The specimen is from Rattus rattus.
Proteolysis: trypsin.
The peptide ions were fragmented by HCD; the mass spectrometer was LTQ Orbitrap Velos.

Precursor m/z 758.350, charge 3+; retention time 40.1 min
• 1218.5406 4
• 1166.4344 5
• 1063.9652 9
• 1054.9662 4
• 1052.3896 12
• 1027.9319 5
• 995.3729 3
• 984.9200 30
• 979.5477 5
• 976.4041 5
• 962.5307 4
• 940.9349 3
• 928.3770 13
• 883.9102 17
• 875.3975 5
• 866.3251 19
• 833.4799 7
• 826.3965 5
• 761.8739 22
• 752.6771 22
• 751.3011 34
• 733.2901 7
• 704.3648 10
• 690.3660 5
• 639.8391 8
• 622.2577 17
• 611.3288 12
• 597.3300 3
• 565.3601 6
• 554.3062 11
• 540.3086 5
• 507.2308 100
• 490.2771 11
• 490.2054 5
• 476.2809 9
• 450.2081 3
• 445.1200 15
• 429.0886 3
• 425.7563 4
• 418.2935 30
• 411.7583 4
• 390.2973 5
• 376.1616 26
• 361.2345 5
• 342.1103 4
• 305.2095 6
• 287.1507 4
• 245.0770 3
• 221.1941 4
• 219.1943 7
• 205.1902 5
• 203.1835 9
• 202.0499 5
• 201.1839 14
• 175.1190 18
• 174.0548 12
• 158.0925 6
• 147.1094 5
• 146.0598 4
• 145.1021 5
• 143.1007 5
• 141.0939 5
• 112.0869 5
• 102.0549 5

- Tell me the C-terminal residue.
  R (arginine).

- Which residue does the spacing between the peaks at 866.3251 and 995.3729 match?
  Gap 129.0478: glutamate (E), residue mass 129.0426.

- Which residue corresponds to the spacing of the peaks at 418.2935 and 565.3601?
  Gap of 147.0666 observed, consistent with residue mass 147.0684 for phenylalanine (F).

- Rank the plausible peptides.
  {"[iTRAQ8plex]-IFREEQNGEDEDGGW[Dioxidation]R": "90%"}

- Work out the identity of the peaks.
  507.2308: y4
751.3011: y6
418.2935: b1
761.8739: b10++
752.6771: precursor-NH3+++
866.3251: y7
175.1190: y1
622.2577: y5
883.9102: b12++
928.3770: y15++
1052.3896: y9
611.3288: b7++
490.2771: b5++
554.3062: b6++
704.3648: b9++
639.8391: b8++
733.2901: y6-H2O
833.4799: b4-NH3
305.2095: whole tag
158.0925: y1-NH3
565.3601: b2
102.0549: immonium E
1166.4344: y10
361.2345: b3++
112.0869: immonium R-NH3
875.3975: b12-NH3++
390.2973: a1
490.2054: y4-NH3
826.3965: b11++
979.5477: b5
425.7563: b4++
962.5307: b5-NH3
995.3729: y8
940.9349: b14++
245.0770: int ED
450.2081: y3

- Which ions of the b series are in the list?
  b1, b2, b3, b4, b5, b6, b7, b8, b9, b10, b11, b12 and b14.